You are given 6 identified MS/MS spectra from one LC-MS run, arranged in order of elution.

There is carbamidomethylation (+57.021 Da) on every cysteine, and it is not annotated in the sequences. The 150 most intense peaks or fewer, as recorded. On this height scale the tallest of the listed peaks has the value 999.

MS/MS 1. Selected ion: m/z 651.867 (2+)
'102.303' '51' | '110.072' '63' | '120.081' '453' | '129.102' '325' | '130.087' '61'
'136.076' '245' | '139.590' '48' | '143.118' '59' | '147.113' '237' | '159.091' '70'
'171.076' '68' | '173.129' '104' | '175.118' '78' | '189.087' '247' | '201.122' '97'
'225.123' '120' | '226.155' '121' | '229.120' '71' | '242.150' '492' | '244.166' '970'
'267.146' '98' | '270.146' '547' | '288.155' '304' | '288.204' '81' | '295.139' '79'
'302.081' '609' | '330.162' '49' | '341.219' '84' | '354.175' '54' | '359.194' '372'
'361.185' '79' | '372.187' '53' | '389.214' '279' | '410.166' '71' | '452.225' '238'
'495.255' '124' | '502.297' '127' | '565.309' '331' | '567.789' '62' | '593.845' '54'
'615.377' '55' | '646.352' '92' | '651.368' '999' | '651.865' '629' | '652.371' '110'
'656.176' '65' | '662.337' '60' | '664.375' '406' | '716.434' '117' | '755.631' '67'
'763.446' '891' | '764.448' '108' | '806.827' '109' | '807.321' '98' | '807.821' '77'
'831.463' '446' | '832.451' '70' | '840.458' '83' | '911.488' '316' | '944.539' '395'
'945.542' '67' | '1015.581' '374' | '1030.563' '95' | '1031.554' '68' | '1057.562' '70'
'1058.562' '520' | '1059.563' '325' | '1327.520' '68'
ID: TSVAIDTIINQK
Match probability: 0.99
Competing matches: none in contention
Explained intensity: 34%; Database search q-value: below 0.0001; Taxon: Liquorilactobacillus hordei; Order not shown by the fragments: T1-S2, N10-Q11
Ion assignments: 651.865 precursor 2+, 270.146 b3-H2O, 831.463 y7, 944.539 y8, 1015.581 y9, 359.194 b4, 129.102 y1-H2O, 288.155 b3, 389.214 y3, 189.087 b2, 147.113 y1, 502.297 y4, 716.434 y6, 652.371 precursor 2+ iso1, 341.219 IIN internal, 171.076 b2-H2O, 945.542 y8 iso1, 130.087 y1-NH3, 615.377 y5, 372.187 y3-NH3

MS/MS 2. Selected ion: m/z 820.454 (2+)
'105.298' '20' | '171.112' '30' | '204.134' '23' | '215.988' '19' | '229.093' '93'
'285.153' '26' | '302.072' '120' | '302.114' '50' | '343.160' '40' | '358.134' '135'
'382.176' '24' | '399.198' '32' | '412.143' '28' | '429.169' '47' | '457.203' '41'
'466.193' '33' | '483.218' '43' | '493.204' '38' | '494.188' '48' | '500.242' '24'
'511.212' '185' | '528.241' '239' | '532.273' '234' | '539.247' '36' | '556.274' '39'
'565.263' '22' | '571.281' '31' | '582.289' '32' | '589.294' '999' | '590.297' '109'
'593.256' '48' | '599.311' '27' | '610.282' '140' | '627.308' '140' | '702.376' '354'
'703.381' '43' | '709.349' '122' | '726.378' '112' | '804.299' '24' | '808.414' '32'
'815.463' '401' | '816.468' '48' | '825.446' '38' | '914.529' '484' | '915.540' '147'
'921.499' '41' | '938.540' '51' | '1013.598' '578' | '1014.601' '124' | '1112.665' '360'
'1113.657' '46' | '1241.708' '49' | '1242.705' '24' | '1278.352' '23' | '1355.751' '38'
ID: VANNEVVVLIGPSGSGK
Match probability: 0.99
Competing matches: none in contention
Explained intensity: 89%; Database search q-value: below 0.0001; Order not shown by the fragments: V1-A2, P12-S15, G16-K17
Ion assignments: 589.294 y7, 1013.598 y11, 914.529 y10, 815.463 y9, 1112.665 y12, 702.376 y8, 528.241 b5, 532.273 y6, 511.212 b5-NH3, 915.540 y10 iso1, 627.308 b6, 610.282 b6-NH3, 358.134 NNE internal, 1014.601 y11 iso1, 709.349 b7-NH3, 726.378 b7, 590.297 y7 iso1, 229.093 NN internal, 1241.708 y13, 816.468 y9 iso1, 429.169 ANNE internal, 703.381 y8 iso1, 921.499 b9-NH3, 457.203 NNEV internal, 343.160 NEV internal, 1355.751 y14, 825.446 b8, 808.414 b8-NH3, 399.198 b4, 571.281 y7-H2O, 171.112 b2, 599.311 a6, 285.153 b3, 1242.705 y13 iso1, 382.176 b4-NH3, 500.242 a5, 204.134 y2

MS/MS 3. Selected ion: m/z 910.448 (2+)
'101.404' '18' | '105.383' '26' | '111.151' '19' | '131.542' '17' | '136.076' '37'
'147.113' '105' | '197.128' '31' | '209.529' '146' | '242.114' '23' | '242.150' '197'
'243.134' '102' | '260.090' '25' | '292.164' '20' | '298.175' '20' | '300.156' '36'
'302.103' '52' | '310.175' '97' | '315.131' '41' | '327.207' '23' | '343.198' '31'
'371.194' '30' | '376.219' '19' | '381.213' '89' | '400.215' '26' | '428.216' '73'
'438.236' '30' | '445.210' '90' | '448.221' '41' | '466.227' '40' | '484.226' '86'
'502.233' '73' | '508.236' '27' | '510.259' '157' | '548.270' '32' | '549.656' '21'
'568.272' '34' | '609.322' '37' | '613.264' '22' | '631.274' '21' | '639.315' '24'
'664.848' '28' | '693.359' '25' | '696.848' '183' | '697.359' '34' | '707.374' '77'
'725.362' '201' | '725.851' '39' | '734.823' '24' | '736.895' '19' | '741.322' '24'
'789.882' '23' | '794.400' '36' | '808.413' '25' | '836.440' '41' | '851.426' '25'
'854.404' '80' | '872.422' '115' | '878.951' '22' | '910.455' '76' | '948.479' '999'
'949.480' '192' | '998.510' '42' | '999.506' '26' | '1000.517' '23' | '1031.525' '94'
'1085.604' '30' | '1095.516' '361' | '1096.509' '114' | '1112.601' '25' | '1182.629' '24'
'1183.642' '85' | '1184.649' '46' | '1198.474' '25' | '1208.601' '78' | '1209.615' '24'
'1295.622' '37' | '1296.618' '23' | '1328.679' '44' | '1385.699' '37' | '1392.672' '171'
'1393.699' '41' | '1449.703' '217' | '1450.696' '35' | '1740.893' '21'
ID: GALEGPSLM(+15.99)PGGQVEAYK
Match probability: 0.99
Competing matches: none in contention
Explained intensity: 72%; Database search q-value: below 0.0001; Taxon: Liquorilactobacillus hordei; Order not shown by the fragments: G1-L3, G12-Q13
Ion assignments: 948.479 y9, 1095.516 y10, 1449.703 y14, 725.362 y14 2+, 242.150 b3, 949.480 y9 iso1, 696.848 y13 2+, 1392.672 y13, 510.259 y4, 872.422 b9, 147.113 y1, 243.134 LE internal, 310.175 y2, 445.210 PSLM(+15.99) internal, 381.213 y3, 854.404 b9-H2O, 1208.601 y11, 707.374 b8-H2O, 428.216 b5, 1328.679 y13-CH4SO, 466.227 y9-NH3 2+, 609.322 y5, 136.076 Y immonium, 1385.699 y14-CH4SO, 1295.622 y12, 794.400 y7, 300.156 LEG internal, 1450.696 y14 iso1, 568.272 PGGQVE internal, 548.270 y10 2+, 343.198 a4, 371.194 b4, 664.848 y13-CH4SO 2+, 851.426 y8, 693.359 y14-CH4SO 2+, 1209.615 y11 iso1, 639.315 y12-H2O 2+, 242.114 GPS internal, 1296.618 y12 iso1, 789.882 y15 2+, 298.175 PSL internal, 292.164 y2-H2O

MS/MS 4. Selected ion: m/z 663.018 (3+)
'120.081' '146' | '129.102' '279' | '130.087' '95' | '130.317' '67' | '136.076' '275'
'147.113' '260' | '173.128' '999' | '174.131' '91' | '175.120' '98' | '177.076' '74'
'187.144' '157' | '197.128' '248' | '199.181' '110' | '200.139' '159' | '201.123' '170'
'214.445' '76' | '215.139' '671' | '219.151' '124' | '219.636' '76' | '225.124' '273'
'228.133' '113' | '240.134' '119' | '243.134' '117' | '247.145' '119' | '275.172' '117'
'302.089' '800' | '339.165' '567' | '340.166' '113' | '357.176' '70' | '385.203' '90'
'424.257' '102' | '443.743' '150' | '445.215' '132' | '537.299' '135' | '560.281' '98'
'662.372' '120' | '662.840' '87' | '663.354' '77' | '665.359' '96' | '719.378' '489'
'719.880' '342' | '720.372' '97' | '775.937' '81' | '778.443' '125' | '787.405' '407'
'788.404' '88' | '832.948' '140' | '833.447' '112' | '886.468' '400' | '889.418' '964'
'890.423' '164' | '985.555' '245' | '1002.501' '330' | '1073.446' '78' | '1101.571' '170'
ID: RSSAGTINVVLPYYGYAR
Match probability: 0.90
Competing matches: none in contention
Explained intensity: 30%; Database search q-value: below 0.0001; Taxon: Liquorilactobacillus hordei; Order not shown by the fragments: R1-T6, I7-N8, P12-A17
Ion assignments: 889.418 y7, 787.405 b8, 886.468 b9, 1002.501 y8, 136.076 Y immonium, 985.555 b10, 1101.571 y9, 890.423 y7 iso1, 443.743 b9 2+, 445.215 y7 2+, 175.120 y1, 560.281 b6, 385.203 b8-H2O 2+, 788.404 b8 iso1

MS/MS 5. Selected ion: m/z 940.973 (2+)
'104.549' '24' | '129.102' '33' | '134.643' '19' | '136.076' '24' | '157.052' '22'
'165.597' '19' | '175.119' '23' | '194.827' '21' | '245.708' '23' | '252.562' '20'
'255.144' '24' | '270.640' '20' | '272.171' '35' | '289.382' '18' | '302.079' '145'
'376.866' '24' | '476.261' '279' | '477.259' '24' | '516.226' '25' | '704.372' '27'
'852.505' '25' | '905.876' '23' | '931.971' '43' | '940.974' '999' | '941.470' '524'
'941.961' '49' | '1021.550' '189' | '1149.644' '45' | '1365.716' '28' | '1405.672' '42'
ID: LSEADTDKGFLLDGFPR
Match probability: 0.90
Competing matches: none in contention
Explained intensity: 81%; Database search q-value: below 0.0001; Taxon: Liquorilactobacillus hordei; Order not shown by the fragments: L1-D5, T6-D7, G9-L11, L12-D13, G14-F15
Ion assignments: 940.974 precursor 2+, 941.470 precursor 2+ iso1, 476.261 y4, 1021.550 y9, 1149.644 y10, 931.971 precursor-H2O 2+, 1405.672 b13, 272.171 y2, 1365.716 y12, 704.372 y6, 516.226 b5, 255.144 y2-NH3, 175.119 y1

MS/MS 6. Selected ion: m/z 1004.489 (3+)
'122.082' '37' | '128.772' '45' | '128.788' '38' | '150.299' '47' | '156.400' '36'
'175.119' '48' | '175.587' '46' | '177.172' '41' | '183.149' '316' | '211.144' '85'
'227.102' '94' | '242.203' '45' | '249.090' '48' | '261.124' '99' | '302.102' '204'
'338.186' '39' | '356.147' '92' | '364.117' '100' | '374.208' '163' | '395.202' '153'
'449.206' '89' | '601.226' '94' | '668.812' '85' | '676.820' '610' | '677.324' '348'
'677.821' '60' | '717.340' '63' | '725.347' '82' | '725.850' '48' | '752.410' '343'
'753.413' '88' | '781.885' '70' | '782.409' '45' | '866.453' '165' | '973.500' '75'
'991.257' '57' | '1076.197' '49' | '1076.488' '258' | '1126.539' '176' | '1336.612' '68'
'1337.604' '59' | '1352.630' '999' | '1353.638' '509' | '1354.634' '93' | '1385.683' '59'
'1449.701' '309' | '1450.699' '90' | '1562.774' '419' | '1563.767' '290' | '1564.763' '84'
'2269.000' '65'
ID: TM(+15.99)DIGGDKELPYLPLPEEMNPFLGYR
Match probability: 0.90
Competing matches: none in contention
Explained intensity: 86%; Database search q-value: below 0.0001; Taxon: Liquorilactobacillus hordei; Order not shown by the fragments: T1-M2, I4-L10, P11-Y12, P14-L15, P16-E17, E18-M19, P21-L23
Ion assignments: 1352.630 y11, 676.820 y11 2+, 1353.638 y11 iso1, 1562.774 y13, 677.324 y11 2+ iso1, 752.410 y6, 183.149 LP-CO internal, 1449.701 b13, 1563.767 y13 iso1, 1076.488 b10, 1126.539 y9, 866.453 y7, 374.208 LPY internal, 395.202 y3, 364.117 b3, 261.124 PY internal, 601.226 PEEMN internal, 227.102 PE internal, 1354.634 y11 iso2, 356.147 PEE internal, 1450.699 b13 iso1, 753.413 y6 iso1, 211.144 LP internal, 668.812 b12 2+, 1564.763 y13 iso2, 725.347 b13 2+, 781.885 y13 2+, 1336.612 b12, 677.821 y11 2+ iso2, 1337.604 b12 iso1, 725.850 b13 2+ iso1, 249.090 b2, 175.119 y1, 338.186 y2

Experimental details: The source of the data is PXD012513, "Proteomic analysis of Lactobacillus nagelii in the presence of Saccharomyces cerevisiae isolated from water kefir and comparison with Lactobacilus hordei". Sample conditions: organism: Liquorilactobacillus hordei; strain: TMW 1.1822; material: whole culture cells; treatment: none (single culture); time: 10 hour; medium: water kefir medium. The enzyme used for digestion was trypsin. Instrument used: Q Exactive HF. Fragmentation used: HCD.